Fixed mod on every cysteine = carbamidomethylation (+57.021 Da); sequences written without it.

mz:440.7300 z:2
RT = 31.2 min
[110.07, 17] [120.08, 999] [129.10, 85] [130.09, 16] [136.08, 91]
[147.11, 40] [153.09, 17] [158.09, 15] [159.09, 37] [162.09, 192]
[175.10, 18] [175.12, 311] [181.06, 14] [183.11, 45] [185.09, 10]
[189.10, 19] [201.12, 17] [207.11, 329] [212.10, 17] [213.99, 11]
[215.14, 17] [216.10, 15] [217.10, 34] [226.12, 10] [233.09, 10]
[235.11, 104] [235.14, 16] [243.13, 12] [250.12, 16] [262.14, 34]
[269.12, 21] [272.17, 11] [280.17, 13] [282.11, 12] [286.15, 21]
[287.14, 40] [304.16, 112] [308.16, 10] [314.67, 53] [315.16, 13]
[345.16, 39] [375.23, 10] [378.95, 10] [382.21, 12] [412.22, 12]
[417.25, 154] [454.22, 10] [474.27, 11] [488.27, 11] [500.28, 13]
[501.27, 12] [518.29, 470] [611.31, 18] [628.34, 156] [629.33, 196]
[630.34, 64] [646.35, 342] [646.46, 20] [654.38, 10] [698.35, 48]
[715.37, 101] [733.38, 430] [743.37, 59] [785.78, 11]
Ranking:
#1 FSQTLQ[+0.9840]R (confidence 0.99)
Elemental formula: C38H61N11O13; Share of listed intensity explained: 78%; Source protein: Rho guanine nucleotide exchange factor 3 (ARHGEF3, Q9NR81); Species: Homo sapiens
Ions assigned:
* 120.08 = immonium F
* 158.09 = y1-NH3
* 175.12 = y1
* 207.11 = a2
* 215.14 = int. TL
* 216.10 = int. SQ
* 217.10 = b2-H2O
* 235.11 = b2
* 243.13 = int. LQ[+0.9840]
* 286.15 = y2-H2O
* 287.14 = y2-NH3
* 304.16 = y2
* 314.67 = y5-H2O++
* 345.16 = b3-H2O
* 417.25 = y3
* 500.28 = y4-H2O
* 501.27 = y4-NH3
* 518.29 = y4
* 628.34 = y5-H2O
* 629.33 = y5-NH3
* 646.35 = y5
* 715.37 = y6-H2O
* 733.38 = y6

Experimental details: The sample was obtained from Homo sapiens. Protein digestion was performed with trypsin. Peptide fragmentation: HCD.